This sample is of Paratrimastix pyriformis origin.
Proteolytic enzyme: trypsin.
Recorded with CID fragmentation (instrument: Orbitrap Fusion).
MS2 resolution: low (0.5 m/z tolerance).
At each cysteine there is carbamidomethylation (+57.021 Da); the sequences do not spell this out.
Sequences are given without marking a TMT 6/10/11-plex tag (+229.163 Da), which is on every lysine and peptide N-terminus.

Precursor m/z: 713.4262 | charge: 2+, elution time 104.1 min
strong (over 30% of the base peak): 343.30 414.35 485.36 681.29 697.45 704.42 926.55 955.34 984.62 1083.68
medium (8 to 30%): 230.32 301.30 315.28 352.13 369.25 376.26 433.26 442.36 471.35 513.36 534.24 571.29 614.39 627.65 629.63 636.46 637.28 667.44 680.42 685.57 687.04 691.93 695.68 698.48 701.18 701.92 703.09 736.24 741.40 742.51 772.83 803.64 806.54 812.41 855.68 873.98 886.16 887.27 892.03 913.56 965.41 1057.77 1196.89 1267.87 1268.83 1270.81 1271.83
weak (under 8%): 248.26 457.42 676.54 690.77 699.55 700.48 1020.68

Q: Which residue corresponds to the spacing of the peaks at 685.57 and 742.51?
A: Between the peaks lies a gap of 56.94, matching glycine (G), for which the residue mass is 57.02.

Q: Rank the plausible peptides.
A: LVATAGIAMPPR
Estimated probability: 0.99

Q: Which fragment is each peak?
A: 315.28 [a1+]; 343.30 [b1+]; 369.25 [y3+]; 414.35 [a2+]; 442.36 [b2+]; 457.42 [y9++]; 485.36 [a3+]; 513.36 [b3+]; 571.29 [y5+]; 614.39 [b4+]; 667.44 [b5-H2O+ or y6-NH3+]; 685.57 [b5+]; 704.42 [precursor-H2O++]; 741.40 [y7+]; 742.51 [b6+]; 812.41 [y8+]; 855.68 [b7+]; 913.56 [y9+]; 926.55 [b8+]; 984.62 [y10+]; 1057.77 [b9+]; 1083.68 [y11+]

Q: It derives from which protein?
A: Phosphoenolpyruvate synthase (PAPYR_4885, A0ABQ8UKY7), residues 1655 to 1666; it is shared, with other genes numbering 1.

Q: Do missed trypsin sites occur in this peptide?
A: None were missed.

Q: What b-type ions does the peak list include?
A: b1, b2, b3, b4, b5, b6, b7, b8 and b9.

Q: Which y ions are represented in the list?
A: y3, y5, y7, y8, y9, y10 and y11.